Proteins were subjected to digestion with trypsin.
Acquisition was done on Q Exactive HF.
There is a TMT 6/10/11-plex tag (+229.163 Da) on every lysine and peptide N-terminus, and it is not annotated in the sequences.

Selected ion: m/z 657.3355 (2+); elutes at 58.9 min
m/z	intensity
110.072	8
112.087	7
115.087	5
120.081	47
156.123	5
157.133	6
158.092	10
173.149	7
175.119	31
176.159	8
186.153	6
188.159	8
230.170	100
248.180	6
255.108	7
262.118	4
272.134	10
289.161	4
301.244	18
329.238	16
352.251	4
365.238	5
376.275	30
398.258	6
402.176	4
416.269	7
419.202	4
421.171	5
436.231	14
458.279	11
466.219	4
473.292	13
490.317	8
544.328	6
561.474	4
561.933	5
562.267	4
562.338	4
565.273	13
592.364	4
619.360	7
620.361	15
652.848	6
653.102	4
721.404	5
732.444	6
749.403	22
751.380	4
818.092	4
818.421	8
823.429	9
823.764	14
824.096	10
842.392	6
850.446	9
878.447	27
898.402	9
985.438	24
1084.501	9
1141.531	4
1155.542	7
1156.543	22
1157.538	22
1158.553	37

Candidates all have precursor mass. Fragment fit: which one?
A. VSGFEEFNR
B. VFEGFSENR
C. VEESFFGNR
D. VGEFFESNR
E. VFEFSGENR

A, VSGFEEFNR. Matches (b and y ions) = 12 for A, 4 for B, 5 for C, 4 for D and 5 for E.

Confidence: secure, 99%
Fragment matches: 112.087 imm. R-NH3 | 120.081 imm. F | 158.092 y1-NH3 | 175.119 y1 | 230.170 tag ion | 272.134 y2-NH3 | 289.161 y2 | 301.244 a1 | 329.238 b1 | 398.258 b2-H2O | 416.269 b2 | 419.202 y3-NH3 | 421.171 internal-SGFE | 436.231 y3 | 473.292 b3 | 565.273 y4 | 592.364 a4 | 620.361 b4 | 721.404 a5 | 749.403 b5 | 850.446 a6 | 878.447 b6 | 898.402 y7 | 985.438 y8